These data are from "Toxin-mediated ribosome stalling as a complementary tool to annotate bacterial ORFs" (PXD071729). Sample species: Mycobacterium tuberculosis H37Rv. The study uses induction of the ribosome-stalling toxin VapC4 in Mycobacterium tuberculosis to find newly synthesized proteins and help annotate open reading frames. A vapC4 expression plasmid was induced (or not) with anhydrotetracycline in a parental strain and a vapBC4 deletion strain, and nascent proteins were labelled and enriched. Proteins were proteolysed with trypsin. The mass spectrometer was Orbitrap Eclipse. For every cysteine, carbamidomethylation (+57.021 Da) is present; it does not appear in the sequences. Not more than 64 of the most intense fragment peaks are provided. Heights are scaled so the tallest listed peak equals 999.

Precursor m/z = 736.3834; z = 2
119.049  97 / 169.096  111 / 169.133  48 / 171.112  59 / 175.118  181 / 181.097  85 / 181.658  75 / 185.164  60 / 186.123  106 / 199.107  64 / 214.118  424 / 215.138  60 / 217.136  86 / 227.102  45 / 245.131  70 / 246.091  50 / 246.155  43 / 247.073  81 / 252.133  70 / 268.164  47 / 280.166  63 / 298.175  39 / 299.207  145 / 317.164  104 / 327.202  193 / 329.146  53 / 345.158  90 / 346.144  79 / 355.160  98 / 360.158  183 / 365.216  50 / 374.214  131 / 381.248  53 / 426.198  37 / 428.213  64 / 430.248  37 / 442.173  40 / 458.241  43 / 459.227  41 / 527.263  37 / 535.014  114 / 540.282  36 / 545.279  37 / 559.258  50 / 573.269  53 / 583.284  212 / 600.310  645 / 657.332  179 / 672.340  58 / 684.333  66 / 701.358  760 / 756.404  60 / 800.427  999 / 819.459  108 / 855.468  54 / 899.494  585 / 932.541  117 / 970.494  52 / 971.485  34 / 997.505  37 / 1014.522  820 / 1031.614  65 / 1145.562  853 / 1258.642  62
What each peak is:
171.112  internal TP-CO
175.118  y1
181.097  internal TP-H2O
186.123  a3
199.107  internal TP
214.118  b3
217.136  internal IM-CO
227.102  internal PE
245.131  internal IM
246.155  y2
247.073  internal MD
280.166  internal VTP-H2O
298.175  internal VTP
299.207  a4
327.202  b4
329.146  internal EQA
346.144  internal MDV
355.160  internal PEQ
360.158  internal IMD
374.214  y3
426.198  internal PEQA
430.248  a5
458.241  b5
459.227  internal VIMD
545.279  a6
573.269  b6
583.284  y5-NH3
600.310  y5
672.340  b7
684.333  y6-NH3
701.358  y6
800.427  y7
899.494  y8
997.505  y9-NH3
1014.522  y9
1145.562  y10
1258.642  y11
Top hit: GGVIMDVVTPEQAR (prob. 99%)
Elemental formula: C62H106N18O21S; Mass error: +1.5 ppm; Bonds covered: 10 of 13; Neutral mass: 1470.752 Da